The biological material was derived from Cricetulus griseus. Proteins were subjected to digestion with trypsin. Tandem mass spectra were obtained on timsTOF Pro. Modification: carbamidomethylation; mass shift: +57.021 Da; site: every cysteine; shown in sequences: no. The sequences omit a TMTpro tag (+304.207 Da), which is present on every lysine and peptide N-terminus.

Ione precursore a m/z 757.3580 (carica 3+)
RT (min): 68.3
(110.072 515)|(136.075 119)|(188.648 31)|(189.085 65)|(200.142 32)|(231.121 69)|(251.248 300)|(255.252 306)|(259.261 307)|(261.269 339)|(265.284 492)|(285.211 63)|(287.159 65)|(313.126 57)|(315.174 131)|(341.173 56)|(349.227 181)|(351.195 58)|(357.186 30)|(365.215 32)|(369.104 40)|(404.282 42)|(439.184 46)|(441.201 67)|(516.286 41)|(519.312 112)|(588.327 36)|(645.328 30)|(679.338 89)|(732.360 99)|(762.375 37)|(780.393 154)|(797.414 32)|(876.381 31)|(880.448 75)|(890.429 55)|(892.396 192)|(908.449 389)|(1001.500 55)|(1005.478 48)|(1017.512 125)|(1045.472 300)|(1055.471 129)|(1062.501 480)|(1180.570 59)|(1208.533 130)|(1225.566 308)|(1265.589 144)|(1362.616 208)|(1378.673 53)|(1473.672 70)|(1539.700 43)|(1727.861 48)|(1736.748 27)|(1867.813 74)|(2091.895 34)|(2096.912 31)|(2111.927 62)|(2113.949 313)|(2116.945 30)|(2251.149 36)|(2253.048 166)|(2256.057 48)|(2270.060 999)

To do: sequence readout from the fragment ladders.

The 3+ precursor at m/z 757.3580 corresponds to a neutral mass of 2269.052 Da.

y series (read from the C-terminus; start 19.018, water plus a proton):
y ion 516.286: +497.268 = an open gap
y ion 645.328: +129.042 = E
y ion 732.360: +87.032 = S
y ion 892.396: +160.036 = C(+57.02)
y ion 1005.478: +113.082 = L/I
y ion 1062.501: +57.023 = G
y ion 1225.566: +163.065 = Y
y ion 1362.616: +137.050 = H
MH+ - last y ion: 907.44 = an open gap

The b series goes from the N-terminus, and its starting value is a proton (1.007):
b1 404.282: +403.275 = V with the terminal +304.21
b2 519.312: +115.030 = D
b3 679.338: +160.026 = C(+57.02)
b4 780.393: +101.055 = T
b5 908.449: +128.056 = Q
b ion 1265.589: +357.140 = an open gap
b ion 1378.673: +113.084 = L/I

The steps fix VDCTQHYGLCSE[497.268], where a mass stands for residues that they leave open. L is written for L/I.

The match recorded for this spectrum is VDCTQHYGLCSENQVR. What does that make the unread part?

NQVR accounts for the 497.268 gap (calc. 497.271).
The peptide's calculated mass is 2269.054 Da.

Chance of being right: 99%
Matched peaks: immonium H 110.072, immonium Y 136.075, b1 404.282, y4 516.286, b2 519.312, y5 645.328, b3 679.338, y6 732.360, b4-H2O 762.375, b4 780.393, y14++ 876.381, a5 880.448, b5-H2O 890.429, y7 892.396, b5 908.449, y8 1005.478, y9-NH3 1045.472, y9 1062.501, y10-NH3 1208.533, y10 1225.566, b8 1265.589, y11 1362.616, b9 1378.673, y12-NH3 1473.672, b12-H2O 1736.748, precursor 2270.060